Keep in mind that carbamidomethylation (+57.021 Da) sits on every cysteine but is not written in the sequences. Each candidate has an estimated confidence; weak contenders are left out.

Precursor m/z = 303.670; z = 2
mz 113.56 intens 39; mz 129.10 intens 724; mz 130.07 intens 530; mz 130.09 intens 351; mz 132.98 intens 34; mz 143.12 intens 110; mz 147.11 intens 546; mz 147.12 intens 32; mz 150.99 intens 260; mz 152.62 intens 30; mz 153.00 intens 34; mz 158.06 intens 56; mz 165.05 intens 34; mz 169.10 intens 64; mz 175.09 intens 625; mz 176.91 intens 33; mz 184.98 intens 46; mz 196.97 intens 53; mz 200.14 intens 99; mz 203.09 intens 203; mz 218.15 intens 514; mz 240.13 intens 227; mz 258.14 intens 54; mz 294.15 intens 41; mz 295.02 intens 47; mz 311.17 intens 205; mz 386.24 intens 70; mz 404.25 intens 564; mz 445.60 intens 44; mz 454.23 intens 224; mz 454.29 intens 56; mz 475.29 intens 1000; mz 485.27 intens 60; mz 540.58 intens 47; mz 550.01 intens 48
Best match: MAVSAK (prob. 90%)
Theoretical neutral mass: 605.3207 Da; Residues the ladder does not order: V3-S4
Identified fragments: 129.10 -> y1-18 | 130.09 -> y1-17 | 147.11 -> y1 | 175.09 -> a2 | 200.14 -> y2-18 | 203.09 -> b2 | 218.15 -> y2 | 240.13 -> internal AVS-18 | 258.14 -> internal AVS | 386.24 -> y4-18 | 404.25 -> y4 | 475.29 -> y5

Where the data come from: The sample was obtained from Homo sapiens. The proteins underwent trypsin digestion. Fragmentation: HCD.